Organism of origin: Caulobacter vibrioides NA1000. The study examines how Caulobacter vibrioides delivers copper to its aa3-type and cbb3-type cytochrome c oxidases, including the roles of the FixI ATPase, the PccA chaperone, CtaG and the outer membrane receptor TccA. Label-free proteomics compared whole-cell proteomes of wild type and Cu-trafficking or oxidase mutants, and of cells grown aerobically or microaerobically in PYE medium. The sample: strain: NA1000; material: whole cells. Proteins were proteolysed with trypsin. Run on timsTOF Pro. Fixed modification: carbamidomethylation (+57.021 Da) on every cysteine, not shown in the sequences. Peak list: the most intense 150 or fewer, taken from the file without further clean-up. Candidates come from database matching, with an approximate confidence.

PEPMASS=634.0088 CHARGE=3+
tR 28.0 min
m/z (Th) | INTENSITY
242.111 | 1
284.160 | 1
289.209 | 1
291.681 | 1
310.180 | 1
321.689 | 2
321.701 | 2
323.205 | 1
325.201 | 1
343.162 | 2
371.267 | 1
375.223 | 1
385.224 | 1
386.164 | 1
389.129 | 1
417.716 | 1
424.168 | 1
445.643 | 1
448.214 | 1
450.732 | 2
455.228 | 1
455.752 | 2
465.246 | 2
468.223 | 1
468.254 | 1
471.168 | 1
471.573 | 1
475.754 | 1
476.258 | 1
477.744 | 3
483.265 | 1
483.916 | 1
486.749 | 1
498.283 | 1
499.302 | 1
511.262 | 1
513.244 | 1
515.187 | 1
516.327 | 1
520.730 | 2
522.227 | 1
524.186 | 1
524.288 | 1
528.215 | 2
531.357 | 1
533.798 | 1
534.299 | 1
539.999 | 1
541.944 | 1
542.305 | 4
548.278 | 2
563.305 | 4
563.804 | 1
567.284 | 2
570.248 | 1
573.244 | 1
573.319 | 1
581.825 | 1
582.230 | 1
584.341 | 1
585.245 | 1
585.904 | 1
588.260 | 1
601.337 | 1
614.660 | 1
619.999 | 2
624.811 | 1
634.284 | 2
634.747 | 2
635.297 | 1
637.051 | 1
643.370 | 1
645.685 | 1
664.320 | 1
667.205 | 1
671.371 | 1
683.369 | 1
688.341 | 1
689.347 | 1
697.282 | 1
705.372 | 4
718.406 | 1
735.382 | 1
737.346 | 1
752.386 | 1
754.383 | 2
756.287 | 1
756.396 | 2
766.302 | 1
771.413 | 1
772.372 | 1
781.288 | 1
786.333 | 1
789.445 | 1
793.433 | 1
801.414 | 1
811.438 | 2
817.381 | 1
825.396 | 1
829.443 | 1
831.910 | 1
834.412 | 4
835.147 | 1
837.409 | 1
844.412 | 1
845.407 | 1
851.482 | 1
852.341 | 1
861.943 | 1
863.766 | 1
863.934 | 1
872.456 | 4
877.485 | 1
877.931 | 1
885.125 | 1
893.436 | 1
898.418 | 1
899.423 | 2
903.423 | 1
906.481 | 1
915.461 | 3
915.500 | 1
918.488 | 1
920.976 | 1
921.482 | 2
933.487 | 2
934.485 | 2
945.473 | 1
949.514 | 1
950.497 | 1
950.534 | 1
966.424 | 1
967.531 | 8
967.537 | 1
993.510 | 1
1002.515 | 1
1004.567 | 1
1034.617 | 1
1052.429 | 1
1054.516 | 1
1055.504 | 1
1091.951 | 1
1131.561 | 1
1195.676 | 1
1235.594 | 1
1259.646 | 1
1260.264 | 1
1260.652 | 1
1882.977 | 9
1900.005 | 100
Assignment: RVGGATYQ[Deamidated]VPVEVRPDR, likely, 75%
Peak labels:
| m/z | ion |
|---|---|
| 321.689 | y5(2+) |
| 417.716 | b8(2+) |
| 475.754 | y8-NH3(2+) |
| 524.288 | b6-H2O |
| 533.798 | y9(2+) |
| 534.299 | y9(2+) M+1 |
| 542.305 | b6 |
| 688.341 | b7-NH3 |
| 705.372 | b7 |
| 754.383 | y6-NH3 |
| 771.413 | y6 |
| 817.381 | b8-NH3 |
| 834.412 | b8 |
| 863.934 | y16-NH3(2+) |
| 872.456 | y16(2+) |
| 915.461 | b9-H2O |
| 933.487 | b9 |
| 949.514 | y8-H2O |
| 950.497 | y8-NH3 |
| 967.531 | y8 |
| 1900.005 | precursor |